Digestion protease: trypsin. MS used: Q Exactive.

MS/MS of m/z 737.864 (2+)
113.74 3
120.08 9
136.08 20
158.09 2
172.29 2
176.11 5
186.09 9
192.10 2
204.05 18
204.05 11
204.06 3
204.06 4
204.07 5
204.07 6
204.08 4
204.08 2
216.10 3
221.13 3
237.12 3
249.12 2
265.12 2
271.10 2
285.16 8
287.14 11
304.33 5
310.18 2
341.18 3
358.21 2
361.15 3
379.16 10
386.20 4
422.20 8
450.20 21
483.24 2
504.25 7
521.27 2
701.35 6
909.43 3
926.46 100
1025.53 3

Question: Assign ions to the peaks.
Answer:
m/z 483.24: y4
m/z 701.35: y6 +FA
m/z 926.46: y8 +PQ
m/z 1025.53: y9 +V
m/z 265.12: b2 +YT
m/z 379.16: b3 +N
m/z 450.20: b4 +A
m/z 158.09: y1-NH3
m/z 909.43: y8-NH3
m/z 361.15: b3-H2O
m/z 237.12: a2
m/z 422.20: a4
m/z 186.09: int(NA)
m/z 216.10: int(TN)
m/z 285.16: int(NAV)
m/z 287.14: int(TNA)
m/z 386.20: int(TNAV)
m/z 120.08: immonium F
m/z 136.08: immonium Y

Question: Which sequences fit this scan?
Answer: {"YTNAVPQFAGHNR": "99%"}